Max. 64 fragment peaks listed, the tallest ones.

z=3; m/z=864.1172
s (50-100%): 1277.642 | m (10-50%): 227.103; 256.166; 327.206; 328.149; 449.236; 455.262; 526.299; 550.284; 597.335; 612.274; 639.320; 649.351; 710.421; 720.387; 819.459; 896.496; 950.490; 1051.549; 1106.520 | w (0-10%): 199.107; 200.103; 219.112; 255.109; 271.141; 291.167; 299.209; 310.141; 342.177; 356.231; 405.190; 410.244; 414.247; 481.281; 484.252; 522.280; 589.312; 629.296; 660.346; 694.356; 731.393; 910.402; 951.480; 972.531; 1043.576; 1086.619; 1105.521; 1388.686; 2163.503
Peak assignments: [(199.107, "int(PE-CO)"), (200.103, "int(AQ)"), (219.112, "int(FA)"), (227.103, "int(PE)"), (256.166, "b(3)"), (271.141, "int(AAQ)"), (291.167, "y(3)"), (299.209, "a(4)"), (310.141, "int(PET-H2O)"), (327.206, "b(4)"), (328.149, "int(PET)"), (405.190, "int(WFA)"), (449.236, "y(5)"), (455.262, "b(6)"), (526.299, "b(7)"), (550.284, "y(6)"), (597.335, "b(8)"), (629.296, "int(PETMVA)"), (639.320, "y(13)++"), (649.351, "y(7)"), (694.356, "y(14)-H2O++"), (710.421, "b(9)"), (720.387, "y(8)"), (819.459, "y(9)"), (896.496, "b(10)"), (950.490, "y(10)"), (1043.576, "b(11)"), (1051.549, "y(11)"), (1277.642, "y(13)"), (1388.686, "y(14)-NH3")]
First choice: AALAGAAALWFAAQPETMVAVTGTSGK, confident
Elemental formula: C116H184N30O35S; Monoisotopic mass: 2589.3261 Da; Matched intensity: 79%; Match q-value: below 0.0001; Protein match: UDP-N-acetylmuramoyl-L-alanyl-D-glutamate--2,6-diaminopimelate ligase (murE, A1AZK4); Species: Paracoccus denitrificans; Observed mass: 2589.330 Da; Order not fixed by the main ion series: A1-L3, G5-A6, A12-Q14, P15-E16, G23-T24, S25-K27

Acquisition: Taxon: Paracoccus denitrificans PD1222. Conditions of this sample: strain: PD1222; material: cells; time: mid-exponential phase; extract: SDS lysate, tryptic peptides (SP3). Protease: trypsin. What were the spectra measured on? Q Exactive.